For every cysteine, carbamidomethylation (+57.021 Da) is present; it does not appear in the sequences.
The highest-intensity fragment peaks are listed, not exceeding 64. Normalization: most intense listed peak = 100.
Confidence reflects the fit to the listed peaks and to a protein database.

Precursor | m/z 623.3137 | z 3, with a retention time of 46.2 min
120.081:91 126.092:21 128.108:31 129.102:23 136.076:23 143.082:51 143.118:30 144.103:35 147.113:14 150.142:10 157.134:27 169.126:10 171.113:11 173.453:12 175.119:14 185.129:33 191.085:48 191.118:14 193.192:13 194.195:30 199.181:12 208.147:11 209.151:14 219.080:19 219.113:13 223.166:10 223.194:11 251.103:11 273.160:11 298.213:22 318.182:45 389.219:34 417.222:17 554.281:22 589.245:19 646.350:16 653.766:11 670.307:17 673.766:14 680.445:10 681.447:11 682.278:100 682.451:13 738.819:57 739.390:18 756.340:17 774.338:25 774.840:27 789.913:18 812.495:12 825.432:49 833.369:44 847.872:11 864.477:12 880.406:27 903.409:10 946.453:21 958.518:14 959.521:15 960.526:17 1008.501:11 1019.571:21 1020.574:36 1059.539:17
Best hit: SMATWALVKPESADAYK, 0.99
Formula: C84H130N20O26S; Calculated mass: 1866.9186 Da; Precursor error: +0.4 ppm; Cleavages seen: 7 of 16; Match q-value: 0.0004; Precursor neutral mass: 1866.919 Da; Order not shown by the fragments: S1-M2, A6-V8, P10-Y16
Peak identities:
- 129.102: y1-H2O
- 136.076: imm Y
- 147.113: y1
- 191.085: a2
- 219.080: b2
- 646.350: y12^2+
- 739.390: y13^2+
- 789.913: y14^2+
- 825.432: y15^2+
- 880.406: y8
- 1008.501: y9
Probably mixed in: GLFAIGECNFSDHGANR [z=3] - b2 171.113, y1 175.119, b3 318.182, b4 389.219, y4 417.222, y5 554.281, y7 756.340, y8 903.409

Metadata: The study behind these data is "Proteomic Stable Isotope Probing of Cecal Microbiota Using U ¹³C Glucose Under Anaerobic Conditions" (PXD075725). Conditions of this sample: organism: mouse cecal microbiota; treatment: 100% U-13C glucose labelling; medium: deoxygenated M9 medium with 0.3 g/L sodium thioglycolate; setting: anaerobic incubation. Protease for the digest: trypsin. Acquisition: HCD on Orbitrap Fusion Lumos.